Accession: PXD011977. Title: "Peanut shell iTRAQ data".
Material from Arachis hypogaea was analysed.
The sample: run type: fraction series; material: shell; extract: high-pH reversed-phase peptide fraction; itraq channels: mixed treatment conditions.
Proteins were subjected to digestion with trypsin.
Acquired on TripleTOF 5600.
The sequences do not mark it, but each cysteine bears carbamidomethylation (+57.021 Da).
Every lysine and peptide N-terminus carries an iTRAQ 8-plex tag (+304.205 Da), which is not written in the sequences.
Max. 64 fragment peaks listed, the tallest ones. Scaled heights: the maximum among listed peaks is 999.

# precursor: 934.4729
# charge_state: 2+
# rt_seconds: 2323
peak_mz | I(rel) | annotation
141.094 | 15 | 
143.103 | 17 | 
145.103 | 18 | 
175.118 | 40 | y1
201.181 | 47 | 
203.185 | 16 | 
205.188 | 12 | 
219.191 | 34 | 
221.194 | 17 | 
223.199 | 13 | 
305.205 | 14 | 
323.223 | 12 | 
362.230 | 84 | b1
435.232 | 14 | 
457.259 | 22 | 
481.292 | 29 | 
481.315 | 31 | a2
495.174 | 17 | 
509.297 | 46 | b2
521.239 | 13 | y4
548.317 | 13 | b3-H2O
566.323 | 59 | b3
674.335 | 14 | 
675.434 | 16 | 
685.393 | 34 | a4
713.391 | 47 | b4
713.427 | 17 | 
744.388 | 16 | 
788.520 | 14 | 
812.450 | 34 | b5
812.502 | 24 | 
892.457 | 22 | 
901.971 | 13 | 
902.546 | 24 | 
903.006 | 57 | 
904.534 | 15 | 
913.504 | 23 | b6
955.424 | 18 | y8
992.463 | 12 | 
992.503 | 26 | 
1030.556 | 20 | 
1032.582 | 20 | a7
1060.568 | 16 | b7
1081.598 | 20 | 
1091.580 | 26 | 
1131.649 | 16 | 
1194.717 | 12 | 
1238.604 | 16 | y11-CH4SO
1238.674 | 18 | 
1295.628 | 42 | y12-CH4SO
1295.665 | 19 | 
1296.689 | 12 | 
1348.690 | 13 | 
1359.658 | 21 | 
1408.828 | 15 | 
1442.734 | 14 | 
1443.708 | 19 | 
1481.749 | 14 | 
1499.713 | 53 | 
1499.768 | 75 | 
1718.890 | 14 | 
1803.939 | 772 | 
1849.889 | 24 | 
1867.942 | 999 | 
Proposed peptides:
1. GFGFVTFASEQAM(+15.99)R (highly likely)
Modified residues: oxidation on M13; Formula: C77[13C]7H126N21[15N]O24S; Theoretical neutral mass: 1866.9241 Da; Precursor mass error: +3.8 ppm; Intensity explained: 16%; Cleavages seen: 9 of 13; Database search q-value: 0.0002; Protein's organism: Arachis hypogaea; Measured neutral mass: 1866.931 Da; Residues whose order the peaks leave open: A8-E10, Q11-M13